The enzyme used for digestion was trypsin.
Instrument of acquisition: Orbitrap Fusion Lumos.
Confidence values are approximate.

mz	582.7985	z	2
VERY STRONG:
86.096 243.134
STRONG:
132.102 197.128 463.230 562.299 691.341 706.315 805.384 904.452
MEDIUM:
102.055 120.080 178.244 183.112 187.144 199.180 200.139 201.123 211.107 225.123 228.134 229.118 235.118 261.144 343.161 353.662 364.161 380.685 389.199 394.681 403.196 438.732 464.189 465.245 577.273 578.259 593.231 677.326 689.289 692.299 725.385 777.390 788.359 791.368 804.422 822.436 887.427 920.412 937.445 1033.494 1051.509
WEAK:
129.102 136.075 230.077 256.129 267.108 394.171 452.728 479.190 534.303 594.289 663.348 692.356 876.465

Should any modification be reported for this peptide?
No, there is none to report.

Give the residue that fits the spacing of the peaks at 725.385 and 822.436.
With a residue mass of 97.053, proline (P) matches the gap of 97.051.

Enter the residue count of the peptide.
It has 10 residues.

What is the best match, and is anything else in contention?
1) INDPHEVVEL (99%)

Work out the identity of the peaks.
mz,ion
86.096,Imm-L/I
102.055,Imm-E
132.102,y1
200.139,a2
201.123,int(EV-CO)
211.107,b2-NH3
228.134,b2
229.118,int(EV)
230.077,int(ND)
235.118,int(PH)
243.134,y2-H2O
261.144,y2
267.108,int(HE)
343.161,b3
353.662,b6²⁺
364.161,int(PHE)
394.681,b7-NH3²⁺
403.196,b7²⁺
452.728,b8²⁺
463.230,int(PHEV)
464.189,int(NDPH)
465.245,int(HEVV)
479.190,int(DPHE)
562.299,int(PHEVV)
577.273,b5
689.289,b6-NH3
691.341,int(PHEVVE)
706.315,b6
725.385,y6
777.390,a7
788.359,b7-NH3
804.422,y7-H2O
805.384,b7
822.436,y7
887.427,b8-NH3
904.452,b8
1033.494,b9
1051.509,y9